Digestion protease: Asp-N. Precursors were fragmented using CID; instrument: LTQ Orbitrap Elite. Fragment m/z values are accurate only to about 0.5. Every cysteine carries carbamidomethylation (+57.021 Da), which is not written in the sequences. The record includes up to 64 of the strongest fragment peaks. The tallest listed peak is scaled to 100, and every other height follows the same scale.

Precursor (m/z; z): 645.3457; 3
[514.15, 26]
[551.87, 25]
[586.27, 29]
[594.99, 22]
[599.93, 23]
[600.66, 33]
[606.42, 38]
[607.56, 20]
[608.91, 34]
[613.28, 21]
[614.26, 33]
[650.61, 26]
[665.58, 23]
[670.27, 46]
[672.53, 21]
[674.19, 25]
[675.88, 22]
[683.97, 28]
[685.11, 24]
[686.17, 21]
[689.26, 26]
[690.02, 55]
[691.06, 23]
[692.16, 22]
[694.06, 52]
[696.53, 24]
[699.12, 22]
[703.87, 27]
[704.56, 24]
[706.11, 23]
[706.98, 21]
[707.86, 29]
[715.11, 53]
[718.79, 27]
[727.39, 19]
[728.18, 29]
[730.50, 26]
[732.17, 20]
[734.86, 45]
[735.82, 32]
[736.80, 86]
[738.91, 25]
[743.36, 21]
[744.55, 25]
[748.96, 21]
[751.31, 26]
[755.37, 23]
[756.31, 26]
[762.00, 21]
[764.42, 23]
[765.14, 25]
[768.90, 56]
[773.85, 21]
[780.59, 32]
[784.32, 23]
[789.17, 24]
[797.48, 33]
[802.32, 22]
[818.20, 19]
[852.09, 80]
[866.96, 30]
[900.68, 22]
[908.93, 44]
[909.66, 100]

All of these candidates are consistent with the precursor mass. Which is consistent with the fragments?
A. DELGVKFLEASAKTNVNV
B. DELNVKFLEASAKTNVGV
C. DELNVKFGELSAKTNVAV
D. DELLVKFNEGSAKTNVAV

Final answer: A, DELGVKFLEASAKTNVNV.

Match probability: 0.99
Marked peaks:
514.15  b_5
551.87  b_10(2+)
852.09  b_16(2+)
908.93  b_17(2+)